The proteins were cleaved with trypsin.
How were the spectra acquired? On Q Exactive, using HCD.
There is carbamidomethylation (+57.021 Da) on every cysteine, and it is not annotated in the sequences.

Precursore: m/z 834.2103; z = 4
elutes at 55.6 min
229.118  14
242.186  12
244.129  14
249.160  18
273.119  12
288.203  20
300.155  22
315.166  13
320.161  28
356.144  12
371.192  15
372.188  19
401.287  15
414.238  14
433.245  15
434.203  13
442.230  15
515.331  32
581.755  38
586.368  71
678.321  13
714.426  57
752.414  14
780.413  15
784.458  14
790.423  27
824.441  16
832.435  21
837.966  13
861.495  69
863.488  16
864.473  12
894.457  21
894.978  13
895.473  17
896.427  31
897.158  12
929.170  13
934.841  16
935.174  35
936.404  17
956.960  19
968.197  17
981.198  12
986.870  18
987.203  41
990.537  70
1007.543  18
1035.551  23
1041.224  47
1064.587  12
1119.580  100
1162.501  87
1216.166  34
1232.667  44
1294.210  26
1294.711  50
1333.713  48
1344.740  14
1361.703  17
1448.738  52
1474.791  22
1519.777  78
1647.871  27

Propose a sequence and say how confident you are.
VIYGVNTGVGSLKDVALKADTLEEFQANLIR
Estimated confidence: confident, 99%

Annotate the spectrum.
[(242.186, "int LK"), (244.129, "int KD"), (273.119, "int NTG"), (288.203, "y2"), (315.166, "int VNT"), (320.161, "int YGV"), (372.188, "int GVNT"), (401.287, "y3"), (414.238, "int KDVA"), (433.245, "b4"), (434.203, "int YGVN"), (515.331, "y4"), (586.368, "y5"), (714.426, "y6"), (824.441, "y14(2+)"), (861.495, "y7"), (934.841, "y26(3+)"), (935.174, "y26(3+) 13C"), (986.870, "y28(3+)"), (987.203, "y28(3+) 13C"), (990.537, "y8"), (1041.224, "y29(3+)"), (1119.580, "y9"), (1216.166, "y22(2+)"), (1232.667, "y10"), (1294.210, "y24(2+)"), (1294.711, "y24(2+) 13C"), (1333.713, "y11"), (1344.740, "y25(2+)"), (1448.738, "y12"), (1519.777, "y13"), (1647.871, "y14")]

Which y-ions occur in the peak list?
y2, y3, y4, y5, y6, y7, y8, y9, y10, y11, y12, y13, y14, y22, y24, y25, y26, y28 and y29.

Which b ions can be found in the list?
b4.

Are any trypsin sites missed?
2, after K13 and K18.

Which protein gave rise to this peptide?
Phenylalanine and histidine ammonia-lyase (COPRO5265_0906, B5Y8Z0, Coprothermobacter proteolyticus), residues 48 to 78.